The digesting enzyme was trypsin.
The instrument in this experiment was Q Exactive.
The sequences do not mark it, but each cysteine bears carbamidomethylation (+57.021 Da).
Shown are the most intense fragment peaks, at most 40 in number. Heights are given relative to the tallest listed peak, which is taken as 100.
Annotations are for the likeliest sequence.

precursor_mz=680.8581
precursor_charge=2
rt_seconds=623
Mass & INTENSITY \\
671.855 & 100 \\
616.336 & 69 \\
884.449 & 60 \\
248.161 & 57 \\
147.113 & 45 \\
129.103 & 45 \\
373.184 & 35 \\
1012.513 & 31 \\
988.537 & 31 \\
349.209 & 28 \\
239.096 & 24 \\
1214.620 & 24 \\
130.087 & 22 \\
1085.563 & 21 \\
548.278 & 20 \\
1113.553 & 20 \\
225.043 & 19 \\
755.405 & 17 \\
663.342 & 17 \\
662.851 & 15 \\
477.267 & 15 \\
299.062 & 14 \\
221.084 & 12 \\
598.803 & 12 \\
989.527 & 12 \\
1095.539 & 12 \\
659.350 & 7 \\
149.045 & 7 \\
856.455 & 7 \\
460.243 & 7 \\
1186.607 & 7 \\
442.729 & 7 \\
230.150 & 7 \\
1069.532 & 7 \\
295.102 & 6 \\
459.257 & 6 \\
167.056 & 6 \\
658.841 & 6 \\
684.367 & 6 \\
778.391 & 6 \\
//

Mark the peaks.
147.113 (y1) | 248.161 (y2) | 349.209 (y3) | 477.267 (y4) | 778.391 (y7) | 988.537 (y9) | 616.336 (y11^2+) | 373.184 (b3) | 684.367 (b6) | 755.405 (b7) | 884.449 (b8) | 442.729 (b8^2+) | 1012.513 (b9) | 1113.553 (b10) | 129.103 (y1-H2O) | 130.087 (y1-NH3) | 230.150 (y2-H2O) | 459.257 (y4-H2O) | 460.243 (y4-NH3) | 1095.539 (b10-H2O) | 548.278 (b10-H2O^2+) | 598.803 (b11-H2O^2+) | 856.455 (a8) | 1085.563 (a10) | 671.855 (precursor-H2O^2+)

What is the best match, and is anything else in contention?
ESRPLTAEQTTK (firm, 99%)

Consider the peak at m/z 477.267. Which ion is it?
The ion y4 gives the peak at m/z 477.267; it corresponds to the last 4 residues (QTTK), charge 1+.

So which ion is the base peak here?
The peak at m/z 671.855 belongs to precursor-H2O^2+, i.e. the whole peptide after loss of water.